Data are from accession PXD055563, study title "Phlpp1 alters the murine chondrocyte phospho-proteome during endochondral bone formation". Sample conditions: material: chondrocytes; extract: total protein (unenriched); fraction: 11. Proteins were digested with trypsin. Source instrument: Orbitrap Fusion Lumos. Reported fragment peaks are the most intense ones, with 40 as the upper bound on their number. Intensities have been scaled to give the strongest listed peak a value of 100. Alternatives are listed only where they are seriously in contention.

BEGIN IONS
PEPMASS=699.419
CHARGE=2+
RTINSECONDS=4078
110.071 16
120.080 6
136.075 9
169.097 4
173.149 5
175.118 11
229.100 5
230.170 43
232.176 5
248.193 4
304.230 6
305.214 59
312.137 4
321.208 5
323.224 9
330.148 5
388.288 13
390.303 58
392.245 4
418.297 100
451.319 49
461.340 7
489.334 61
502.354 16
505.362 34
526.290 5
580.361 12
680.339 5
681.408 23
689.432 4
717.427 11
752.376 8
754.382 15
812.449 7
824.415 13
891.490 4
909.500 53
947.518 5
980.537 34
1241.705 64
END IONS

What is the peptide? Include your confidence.
(tmtpro)-IAPMTEK(tmtpro)
Assignment confidence: 99%
Competing matches: none close

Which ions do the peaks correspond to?
418.297 b1
489.334 b2
305.214 whole tag
390.303 a1
909.500 y5
451.319 y1
980.537 y6
681.408 y3
580.361 y2
717.427 b4
461.340 a2
812.449 y4
229.100 internal-PM
947.518 b6
330.148 internal-PMT
312.137 internal-PMT-H2O
169.097 internal-AP
891.490 y5-H2O
689.432 a4

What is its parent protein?
Procollagen-lysine,2-oxoglutarate 5-dioxygenase 1 (Plod1, Q9R0E2), residues 621 to 627 (other genes whose proteins hold it: 1).